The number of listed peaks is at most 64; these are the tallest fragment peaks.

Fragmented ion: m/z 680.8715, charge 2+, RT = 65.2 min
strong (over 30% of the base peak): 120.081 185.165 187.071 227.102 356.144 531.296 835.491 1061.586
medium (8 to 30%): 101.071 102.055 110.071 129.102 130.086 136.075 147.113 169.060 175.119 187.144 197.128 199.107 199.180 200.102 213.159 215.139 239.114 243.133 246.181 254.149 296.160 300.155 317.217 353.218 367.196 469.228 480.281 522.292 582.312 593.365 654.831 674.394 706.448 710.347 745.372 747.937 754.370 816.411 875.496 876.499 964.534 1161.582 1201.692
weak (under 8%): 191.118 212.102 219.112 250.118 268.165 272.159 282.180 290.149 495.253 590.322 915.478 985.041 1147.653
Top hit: EGLPEEIIYAVK - confident
Modifications: none; Elemental formula: C63H101N13O20; Theoretical neutral mass: 1359.7286 Da; Order taken from the database: E1-G2
Identified fragments:
| m/z | ion |
|---|---|
| 531.296 | y9^2+ |
| 187.071 | b2 |
| 1061.586 | y9 |
| 227.102 | internal PE |
| 835.491 | y7 |
| 356.144 | internal PEE |
| 215.139 | internal EI-CO |
| 147.113 | y1 |
| 480.281 | y4 |
| 964.534 | y8 |
| 129.102 | y1-H2O |
| 469.228 | internal LPEE |
| 136.075 | immonium Y |
| 199.107 | internal PE-CO |
| 169.060 | b2-H2O |
| 593.365 | y5 |
| 706.448 | y6 |
| 130.086 | y1-NH3 |
| 582.312 | internal PEEII |
| 317.217 | y3 |
| 243.133 | internal EI |
| 246.181 | y2 |
| 745.372 | internal PEEIIY |
| 522.292 | y9-H2O^2+ |
| 102.055 | a1 |
| 300.155 | b3 |
| 272.159 | a3 |
| 268.165 | internal GLP |

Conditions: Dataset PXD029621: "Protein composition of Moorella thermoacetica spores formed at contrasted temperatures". The sample analysed here came from Moorella thermoacetica ATCC 39073. Recorded for this sample: strain: ATCC 39073; material: spores; treatment: sporulation at 55 °C; medium: meat liver agar; extract: total spore protein extract. Proteins were digested with trypsin. The peptide ions were fragmented by HCD; the mass spectrometer was Exactive Plus.